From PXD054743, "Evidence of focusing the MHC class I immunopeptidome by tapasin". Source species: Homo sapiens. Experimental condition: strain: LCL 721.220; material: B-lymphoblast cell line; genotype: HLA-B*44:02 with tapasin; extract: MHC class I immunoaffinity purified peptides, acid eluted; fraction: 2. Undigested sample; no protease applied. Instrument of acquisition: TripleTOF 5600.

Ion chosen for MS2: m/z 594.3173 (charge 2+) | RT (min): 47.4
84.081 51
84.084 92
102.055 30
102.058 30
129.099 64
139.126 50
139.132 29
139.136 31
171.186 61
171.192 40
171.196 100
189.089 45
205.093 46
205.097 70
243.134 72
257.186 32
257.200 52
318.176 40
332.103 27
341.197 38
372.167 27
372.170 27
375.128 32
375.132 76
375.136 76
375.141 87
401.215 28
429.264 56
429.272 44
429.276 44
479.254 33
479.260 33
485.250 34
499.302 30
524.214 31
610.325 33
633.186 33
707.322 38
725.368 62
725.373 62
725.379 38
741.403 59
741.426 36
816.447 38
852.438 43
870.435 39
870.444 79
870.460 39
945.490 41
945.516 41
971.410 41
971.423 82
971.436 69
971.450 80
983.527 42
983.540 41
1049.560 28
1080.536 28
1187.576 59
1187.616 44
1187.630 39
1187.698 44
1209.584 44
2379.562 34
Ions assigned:
243.134	b2
205.097	y1
725.373	b6-NH3
84.081	K-NH3 immonium
852.438	b7-H2O
983.540	b8
945.516	y7
318.176	y2
1187.630	precursor
870.460	b7
816.447	y6
102.055	E immonium
372.170	b3
Call: LEELEKQIW (0.95)
Chemical formula: C55H86N12O17
Calculated mass: 1186.6234 Da
Backbone bonds with an ion: 4 of 8
Protein match: Spatacsin (SPG11, Q96JI7)
Residues: 1794-1802
Neutral mass: 1186.620 Da
Residues the ladder does not order: L1-E2, L4-Q7